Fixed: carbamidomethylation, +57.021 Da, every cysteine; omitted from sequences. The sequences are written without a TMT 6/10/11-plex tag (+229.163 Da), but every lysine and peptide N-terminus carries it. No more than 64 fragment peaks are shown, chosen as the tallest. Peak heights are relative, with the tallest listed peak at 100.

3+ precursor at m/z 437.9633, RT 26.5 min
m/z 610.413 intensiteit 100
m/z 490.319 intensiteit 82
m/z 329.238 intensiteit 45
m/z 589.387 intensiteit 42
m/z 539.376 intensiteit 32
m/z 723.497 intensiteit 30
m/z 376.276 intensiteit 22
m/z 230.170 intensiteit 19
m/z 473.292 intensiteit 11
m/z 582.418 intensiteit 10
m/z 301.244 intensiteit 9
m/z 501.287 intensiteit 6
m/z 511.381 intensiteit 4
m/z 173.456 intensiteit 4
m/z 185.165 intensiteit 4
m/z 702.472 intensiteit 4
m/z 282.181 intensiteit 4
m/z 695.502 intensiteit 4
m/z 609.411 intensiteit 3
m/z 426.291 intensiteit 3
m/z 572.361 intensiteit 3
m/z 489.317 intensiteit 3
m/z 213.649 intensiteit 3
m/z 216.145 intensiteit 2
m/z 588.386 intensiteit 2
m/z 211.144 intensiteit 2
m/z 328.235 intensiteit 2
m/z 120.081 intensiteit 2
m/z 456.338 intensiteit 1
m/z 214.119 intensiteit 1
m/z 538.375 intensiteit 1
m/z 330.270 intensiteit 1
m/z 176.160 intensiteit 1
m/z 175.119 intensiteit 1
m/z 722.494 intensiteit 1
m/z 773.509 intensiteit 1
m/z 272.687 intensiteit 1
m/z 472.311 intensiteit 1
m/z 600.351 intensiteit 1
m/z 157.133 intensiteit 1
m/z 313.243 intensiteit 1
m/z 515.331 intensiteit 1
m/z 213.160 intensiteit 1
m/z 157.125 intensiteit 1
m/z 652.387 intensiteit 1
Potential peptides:
#1 VPLAIVNK (99%)
PTMs: only the fixed ones | Calculated monoisotopic mass: 1310.8692 Da | Intensity explained: 91% | Backbone bonds with an ion: 7 of 7 | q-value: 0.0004 | Protein: Cytoplasmic dynein 1 heavy chain 1 (DYNC1H1, Q14204) | Protein's organism: Homo sapiens | Precursor neutral mass: 1310.868 Da
Peak identities: 376.276: y1; 490.319: y2; 589.387: y3; 702.472: y4; 773.509: y5; 329.238: b1; 426.291: b2; 539.376: b3; 610.413: b4; 723.497: b5; 472.311: y2-H2O; 473.292: y2-NH3; 572.361: y3-NH3; 301.244: a1; 511.381: a3; 582.418: a4; 695.502: a5; 185.165: int(IV-CO); 211.144: int(PL); 213.160: int(IV); 214.119: int(VN); 282.181: int(PLA); 230.170: whole tag

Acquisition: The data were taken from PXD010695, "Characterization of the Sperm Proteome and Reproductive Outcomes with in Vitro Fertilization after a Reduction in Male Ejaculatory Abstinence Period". The sample material stems from Homo sapiens. Conditions of this sample: material: sperm from semen; clinical group: normal. Proteins were subjected to digestion with trypsin. Spectra were acquired by HCD fragmentation; the instrument was Orbitrap Fusion.